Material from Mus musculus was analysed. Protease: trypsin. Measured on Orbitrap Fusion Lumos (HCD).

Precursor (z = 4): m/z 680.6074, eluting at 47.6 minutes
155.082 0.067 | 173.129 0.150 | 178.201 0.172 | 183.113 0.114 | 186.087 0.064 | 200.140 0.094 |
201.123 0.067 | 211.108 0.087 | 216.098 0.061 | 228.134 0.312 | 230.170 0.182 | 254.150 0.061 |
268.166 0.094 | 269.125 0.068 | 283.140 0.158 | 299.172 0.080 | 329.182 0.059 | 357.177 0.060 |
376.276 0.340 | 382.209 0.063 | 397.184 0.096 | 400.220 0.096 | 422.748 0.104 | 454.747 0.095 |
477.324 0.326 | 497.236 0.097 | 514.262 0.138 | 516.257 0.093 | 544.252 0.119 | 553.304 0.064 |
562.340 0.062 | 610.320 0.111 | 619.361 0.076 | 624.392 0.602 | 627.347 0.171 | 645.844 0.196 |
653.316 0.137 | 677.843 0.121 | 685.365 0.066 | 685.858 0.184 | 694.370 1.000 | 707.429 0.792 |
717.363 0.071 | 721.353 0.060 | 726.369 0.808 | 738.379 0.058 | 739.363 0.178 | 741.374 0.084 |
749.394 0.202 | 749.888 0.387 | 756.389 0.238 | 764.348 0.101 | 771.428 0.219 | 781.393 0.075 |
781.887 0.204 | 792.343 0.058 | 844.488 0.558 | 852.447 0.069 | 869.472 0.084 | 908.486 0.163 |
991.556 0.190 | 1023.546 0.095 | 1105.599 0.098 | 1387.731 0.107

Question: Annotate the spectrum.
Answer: 376.276 y_1 +K[TMT6plex] | 477.324 y_2 +T | 624.392 y_3 +F | 771.428 y_4 +M[Oxidation] | 908.486 y_5 +H | 454.747 y_5²⁺ | 677.843 y_9²⁺ | 726.369 y_10²⁺ +P | 228.134 b_2 +LN | 299.172 b_3 +A | 400.220 b_4 +T | 514.262 b_5 +N | 627.347 b_6 +I | 756.389 b_7 +E | 869.472 b_8 +L | 707.429 y_4-CH4SO | 844.488 y_5-CH4SO | 422.748 y_5-CH4SO²⁺ | 991.556 y_6-CH4SO | 1105.599 y_7-CH4SO | 645.844 y_9-CH4SO²⁺ | 1387.731 y_10-CH4SO | 694.370 y_10-CH4SO²⁺ | 717.363 y_10-H2O²⁺ | 781.393 y_11-H2O²⁺ | 781.887 y_11-NH3²⁺ | 211.108 b_2-NH3 | 382.209 b_4-H2O | 497.236 b_5-NH3 | 610.320 b_6-NH3 | 738.379 b_7-H2O | 739.363 b_7-NH3 | 852.447 b_8-NH3 | 1023.546 b_10-H2O | 200.140 a_2 | 155.082 int. PG | 173.129 int. TV-CO | 183.113 int. TV-H2O | 186.087 int. NA | 201.123 int. TV | 216.098 int. TN | 283.140 int. QPG | 329.182 int. TNI | 357.177 int. NIE | 397.184 int. PGQN | 544.252 int. PGQNF | 230.170 whole tag

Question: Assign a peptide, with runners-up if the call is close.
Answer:
1. LNATNIELATVQPGQNFHM[Oxidation]FTK[TMT6plex] - very high

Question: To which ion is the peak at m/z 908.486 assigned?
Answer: The peak at m/z 908.486 is y_5: the last 5 residues (HMFTK), charge 1+.

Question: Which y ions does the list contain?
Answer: y1, y2, y3, y4, y5, y9 and y10.

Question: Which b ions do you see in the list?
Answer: b2, b3, b4, b5, b6, b7 and b8.